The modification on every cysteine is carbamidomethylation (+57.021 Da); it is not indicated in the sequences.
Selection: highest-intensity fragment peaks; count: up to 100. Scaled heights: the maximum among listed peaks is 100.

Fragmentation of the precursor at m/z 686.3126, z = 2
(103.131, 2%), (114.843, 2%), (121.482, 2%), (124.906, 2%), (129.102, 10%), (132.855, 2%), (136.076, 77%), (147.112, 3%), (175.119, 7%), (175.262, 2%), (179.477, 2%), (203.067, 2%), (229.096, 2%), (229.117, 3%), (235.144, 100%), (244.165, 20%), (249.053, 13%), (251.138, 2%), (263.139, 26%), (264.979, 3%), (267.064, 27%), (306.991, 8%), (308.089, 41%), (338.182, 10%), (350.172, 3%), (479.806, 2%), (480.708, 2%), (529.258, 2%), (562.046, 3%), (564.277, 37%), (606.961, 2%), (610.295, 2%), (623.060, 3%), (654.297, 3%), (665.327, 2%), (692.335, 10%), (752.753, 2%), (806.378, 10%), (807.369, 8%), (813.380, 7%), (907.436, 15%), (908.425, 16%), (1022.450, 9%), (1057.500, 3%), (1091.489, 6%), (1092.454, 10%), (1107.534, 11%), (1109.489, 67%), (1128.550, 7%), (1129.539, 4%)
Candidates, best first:
- YVSDTNQPEYR (99%)
Monoisotopic mass: 1370.6103 Da
Precursor error: +0.3 ppm
Backbone bonds with an ion: 7 of 10
Precursor neutral mass: 1370.611 Da
Residues whose order the peaks leave open: Y1-V2, D4-T5, P8-E9
Peak identities: immonium Y (136.076), y1 (175.119), int(SD) (203.067), a2 (235.144), b2 (263.139), y2 (338.182), b3 (350.172), y4 (564.277), y5 (692.335), y6 (806.378), y8 (1022.450), y9-NH3 (1092.454), y9 (1109.489)

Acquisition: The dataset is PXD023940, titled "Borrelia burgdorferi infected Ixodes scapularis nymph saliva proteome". Experimental condition: organism: Ixodes scapularis; material: saliva. Digestion of the proteins employed trypsin. The instrument in this experiment was Q Exactive.